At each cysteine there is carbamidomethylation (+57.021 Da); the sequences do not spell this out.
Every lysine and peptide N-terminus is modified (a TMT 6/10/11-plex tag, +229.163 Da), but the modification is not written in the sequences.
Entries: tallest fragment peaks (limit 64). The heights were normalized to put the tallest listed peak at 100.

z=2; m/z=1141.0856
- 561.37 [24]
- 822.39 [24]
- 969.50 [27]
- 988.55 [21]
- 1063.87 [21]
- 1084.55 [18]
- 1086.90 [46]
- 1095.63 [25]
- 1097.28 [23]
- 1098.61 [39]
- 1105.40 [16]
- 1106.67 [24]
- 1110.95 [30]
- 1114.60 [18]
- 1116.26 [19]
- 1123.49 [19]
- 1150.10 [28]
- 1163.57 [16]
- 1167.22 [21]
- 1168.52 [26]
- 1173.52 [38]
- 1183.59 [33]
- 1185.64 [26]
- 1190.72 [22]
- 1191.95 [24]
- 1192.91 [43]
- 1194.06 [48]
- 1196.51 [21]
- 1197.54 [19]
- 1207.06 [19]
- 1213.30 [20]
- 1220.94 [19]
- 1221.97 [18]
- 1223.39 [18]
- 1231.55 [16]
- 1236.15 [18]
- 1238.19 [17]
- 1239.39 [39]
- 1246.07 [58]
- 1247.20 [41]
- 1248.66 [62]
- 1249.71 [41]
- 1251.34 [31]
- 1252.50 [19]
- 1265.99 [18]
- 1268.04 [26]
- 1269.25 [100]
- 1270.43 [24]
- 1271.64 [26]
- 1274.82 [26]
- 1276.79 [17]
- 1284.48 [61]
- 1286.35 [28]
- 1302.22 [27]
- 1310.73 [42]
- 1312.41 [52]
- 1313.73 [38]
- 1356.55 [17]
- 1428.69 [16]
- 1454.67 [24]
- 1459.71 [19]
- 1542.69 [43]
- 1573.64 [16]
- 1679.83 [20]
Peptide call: VLCHNCAVEFNFGQK 0.99
Elemental formula: C95[13C]8H159N25[15N]2O27S2; Calculated mass: 2280.1549 Da; Explained intensity: 15%; Cleavages seen: 9 of 14; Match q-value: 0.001; Protein's organism: Homo sapiens; Precursor neutral mass: 2280.157 Da; Cleavage: one end was not made by the enzyme
Fragment annotation: 561.37 (y3); 822.39 (y5); 969.50 (y6); 1084.55 (b7); 1098.61 (y7); 1183.59 (b8); 1428.69 (y10); 1459.71 (b10); 1542.69 (y11); 1573.64 (b11); 1679.83 (y12)

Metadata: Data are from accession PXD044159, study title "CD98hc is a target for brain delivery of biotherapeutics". Species: Homo sapiens. Digestion was done with trypsin. The peptide ions were fragmented by CID; the mass spectrometer was Orbitrap Fusion. The fragment scans are low resolution (about ±0.5 m/z).